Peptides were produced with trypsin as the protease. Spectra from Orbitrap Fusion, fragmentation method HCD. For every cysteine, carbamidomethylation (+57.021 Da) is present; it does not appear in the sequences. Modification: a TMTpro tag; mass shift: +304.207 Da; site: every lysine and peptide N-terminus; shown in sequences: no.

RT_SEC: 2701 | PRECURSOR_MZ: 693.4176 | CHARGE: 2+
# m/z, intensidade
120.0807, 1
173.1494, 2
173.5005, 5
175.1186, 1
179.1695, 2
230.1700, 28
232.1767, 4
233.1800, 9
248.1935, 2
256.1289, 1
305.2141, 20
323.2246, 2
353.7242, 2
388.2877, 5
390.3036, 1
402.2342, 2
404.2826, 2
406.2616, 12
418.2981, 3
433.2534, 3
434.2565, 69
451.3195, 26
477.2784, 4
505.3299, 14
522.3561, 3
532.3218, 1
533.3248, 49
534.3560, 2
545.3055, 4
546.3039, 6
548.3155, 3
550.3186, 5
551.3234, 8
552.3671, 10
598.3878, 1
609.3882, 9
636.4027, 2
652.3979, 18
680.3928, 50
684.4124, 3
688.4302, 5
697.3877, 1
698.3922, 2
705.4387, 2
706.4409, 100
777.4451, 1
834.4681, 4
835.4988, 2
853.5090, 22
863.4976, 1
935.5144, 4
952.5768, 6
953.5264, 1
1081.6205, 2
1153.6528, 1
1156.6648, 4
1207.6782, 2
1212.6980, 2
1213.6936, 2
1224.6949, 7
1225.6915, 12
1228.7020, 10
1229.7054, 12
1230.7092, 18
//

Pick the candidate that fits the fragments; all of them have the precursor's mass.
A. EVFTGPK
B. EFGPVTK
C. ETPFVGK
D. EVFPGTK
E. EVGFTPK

The answer is D.

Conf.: high
Annotation:
| m/z | ion |
|---|---|
| 451.3195 | y1 |
| 552.3671 | y2 |
| 609.3882 | y3 |
| 706.4409 | y4 |
| 353.7242 | y4^2+ |
| 853.5090 | y5 |
| 952.5768 | y6 |
| 434.2565 | b1 |
| 533.3248 | b2 |
| 680.3928 | b3 |
| 777.4451 | b4 |
| 834.4681 | b5 |
| 935.5144 | b6 |
| 534.3560 | y2-18 |
| 688.4302 | y4-18 |
| 835.4988 | y5-18 |
| 406.2616 | a1 |
| 505.3299 | a2 |
| 652.3979 | a3 |
| 684.4124 | p-18^2+ |
| 256.1289 | internal PGT |
| 120.0807 | Imm-F |
| 305.2141 | whole tag |